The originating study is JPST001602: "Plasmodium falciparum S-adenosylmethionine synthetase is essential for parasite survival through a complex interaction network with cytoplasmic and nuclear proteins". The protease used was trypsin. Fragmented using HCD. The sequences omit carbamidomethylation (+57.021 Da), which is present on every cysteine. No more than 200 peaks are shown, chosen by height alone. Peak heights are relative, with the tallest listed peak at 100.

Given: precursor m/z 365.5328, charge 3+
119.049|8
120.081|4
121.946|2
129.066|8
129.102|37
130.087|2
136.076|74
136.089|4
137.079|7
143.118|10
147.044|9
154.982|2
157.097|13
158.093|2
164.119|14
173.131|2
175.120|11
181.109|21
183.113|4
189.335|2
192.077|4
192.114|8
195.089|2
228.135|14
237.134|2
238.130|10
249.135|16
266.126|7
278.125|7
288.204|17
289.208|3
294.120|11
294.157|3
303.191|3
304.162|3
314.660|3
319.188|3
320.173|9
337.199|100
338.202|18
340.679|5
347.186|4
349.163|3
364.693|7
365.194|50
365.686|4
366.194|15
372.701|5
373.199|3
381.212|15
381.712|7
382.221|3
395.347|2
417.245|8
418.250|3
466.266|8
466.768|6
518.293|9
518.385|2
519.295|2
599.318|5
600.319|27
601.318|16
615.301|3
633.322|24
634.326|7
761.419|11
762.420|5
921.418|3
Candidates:
1. YGLKDTEIR: almost certain, 99%
Modified residues: none
Calculated monoisotopic mass: 1093.5768 Da
Precursor mass error: -0.2 ppm
Intensity explained: 31%
Bond coverage: 7 of 8
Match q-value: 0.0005
Explained peaks:
136.08  Y immonium
633.32  y5
288.20  y2
381.21  y6^2
175.12  y1
761.42  y6
518.29  y4
466.27  y8^2
417.25  y3
137.08  Y immonium iso1
381.71  y6^2 iso1
634.33  y5 iso1
466.77  y8^2 iso1
372.70  y6-17^2
762.42  y6 iso1
418.25  y3 iso1
373.20  y6-17^2 iso1
289.21  y2 iso1
519.30  y4 iso1
158.09  y1-17